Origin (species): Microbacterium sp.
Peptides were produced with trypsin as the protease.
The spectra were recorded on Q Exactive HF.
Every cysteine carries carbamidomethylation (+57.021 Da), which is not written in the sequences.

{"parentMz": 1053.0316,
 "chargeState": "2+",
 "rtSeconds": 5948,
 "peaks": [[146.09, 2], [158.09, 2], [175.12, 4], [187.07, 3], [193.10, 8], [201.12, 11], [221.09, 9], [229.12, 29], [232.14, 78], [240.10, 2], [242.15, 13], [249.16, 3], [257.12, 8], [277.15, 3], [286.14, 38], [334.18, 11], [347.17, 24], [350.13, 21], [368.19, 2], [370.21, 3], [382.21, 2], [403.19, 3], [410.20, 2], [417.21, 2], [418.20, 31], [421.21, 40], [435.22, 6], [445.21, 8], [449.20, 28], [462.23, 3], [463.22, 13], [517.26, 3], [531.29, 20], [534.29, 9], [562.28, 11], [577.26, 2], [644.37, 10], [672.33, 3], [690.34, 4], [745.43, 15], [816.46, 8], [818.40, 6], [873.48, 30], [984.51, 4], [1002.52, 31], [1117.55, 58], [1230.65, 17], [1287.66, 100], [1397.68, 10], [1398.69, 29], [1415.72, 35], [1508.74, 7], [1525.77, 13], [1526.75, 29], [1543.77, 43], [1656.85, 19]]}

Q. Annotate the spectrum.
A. 175.12 (y1); 232.14 (y2); 347.17 (y3); 418.20 (y4); 531.29 (y5); 644.37 (y6); 745.43 (y7); 816.46 (y8); 873.48 (y9); 1002.52 (y10); 1117.55 (y11); 1287.66 (y13); 1415.72 (y14); 1543.77 (y15); 1656.85 (y16); 229.12 (b2); 286.14 (b3); 449.20 (b4); 562.28 (b5); 690.34 (b6); 818.40 (b7); 158.09 (y1-NH3); 984.51 (y10-H2O); 1398.69 (y14-NH3); 1525.77 (y15-H2O); 1526.75 (y15-NH3); 672.33 (b6-H2O); 201.12 (a2); 421.21 (a4); 534.29 (a5); 187.07 (internal EG); 193.10 (internal GY-CO); 221.09 (internal GY); 242.15 (internal IQ); 249.16 (internal YI-CO); 257.12 (internal QQ); 277.15 (internal YI); 334.18 (internal GYI); 350.13 (internal EGY); 370.21 (internal IQQ); 462.23 (internal GYIQ); 463.22 (internal EGYI)

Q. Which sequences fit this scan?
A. VEGYIQQGIDEGATLLADGR (99%)

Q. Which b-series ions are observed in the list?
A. b2, b3, b4, b5, b6 and b7.

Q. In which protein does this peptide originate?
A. methylmalonate-semialdehyde dehydrogenase (CoA acylating) (F6W70_01650, A0AAD3ZZ49, Microbacterium maritypicum), residues 334 to 353; the same sequence is also encoded elsewhere (other genes: 1).

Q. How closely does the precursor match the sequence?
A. The calculated m/z comes out at 1053.0291, for an error of +2.4 ppm.

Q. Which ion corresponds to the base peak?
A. m/z 1287.66 is labelled y13, which refers to the last 13 residues (GIDEGATLLADGR), charge 1+.